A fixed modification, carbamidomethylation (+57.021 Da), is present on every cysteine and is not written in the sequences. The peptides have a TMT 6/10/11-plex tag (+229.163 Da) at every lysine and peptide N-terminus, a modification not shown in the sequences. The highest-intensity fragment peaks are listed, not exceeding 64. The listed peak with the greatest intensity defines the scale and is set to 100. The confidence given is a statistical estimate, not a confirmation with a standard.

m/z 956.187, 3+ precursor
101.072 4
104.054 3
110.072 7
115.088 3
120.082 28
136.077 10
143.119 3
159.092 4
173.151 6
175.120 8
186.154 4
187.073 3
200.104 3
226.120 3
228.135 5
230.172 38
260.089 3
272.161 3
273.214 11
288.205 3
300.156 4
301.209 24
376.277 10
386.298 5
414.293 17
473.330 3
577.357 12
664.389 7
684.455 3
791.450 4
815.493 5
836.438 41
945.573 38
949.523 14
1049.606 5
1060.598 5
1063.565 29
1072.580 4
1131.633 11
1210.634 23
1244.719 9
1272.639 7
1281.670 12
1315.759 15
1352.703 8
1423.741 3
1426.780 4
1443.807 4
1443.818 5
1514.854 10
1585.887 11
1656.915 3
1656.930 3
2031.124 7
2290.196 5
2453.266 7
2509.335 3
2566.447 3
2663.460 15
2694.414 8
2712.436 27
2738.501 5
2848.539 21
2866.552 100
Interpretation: AIYSGDLNFAAAQALADKLRDGQ [0.99]
Matched intensity: 77%; Protein match: 1-(5-phosphoribosyl)-5-[(5-phosphoribosylamino)methylideneamino] imidazole-4-carboxamide isomerase (hisA, Q0K692); Position in protein: 226-248; Protein's organism: Cupriavidus necator; Measured neutral mass: 2865.539 Da; Order taken from the database: G5-D6, K18-D21, G22-Q23
Matched peaks: {"immonium Q": 101.07, "immonium F": 120.08, "immonium Y": 136.08, "y2-NH3": 187.07, "int AQ": 200.10, "int LN": 228.14, "tag ion": 230.17, "int SGD": 260.09, "a1": 273.21, "int LAD": 300.16, "b1": 301.21, "a2": 386.30, "b2": 414.29, "b3": 577.36, "b4": 664.39, "b6": 836.44, "y6": 945.57, "b7": 949.52, "y7": 1060.60, "b8": 1063.57, "y8": 1131.63, "b9": 1210.63, "y9": 1244.72, "b10": 1281.67, "y10": 1315.76, "b11": 1352.70, "b12": 1423.74, "y11-NH3": 1426.78, "y11": 1443.81, "y12": 1514.85, "y13": 1585.89, "y14": 1656.93, "y17": 2031.12, "y20": 2290.20, "y21": 2453.27, "b21": 2663.46, "parent": 2866.55}

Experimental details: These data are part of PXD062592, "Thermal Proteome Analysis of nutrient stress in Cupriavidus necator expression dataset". organism=Cupriavidus necator H16. Experimental condition: strain: H16; material: cells. The enzyme used for digestion was trypsin. Spectra from Q Exactive. Fragments with a clear isotope pattern were recalculated as singly charged ions.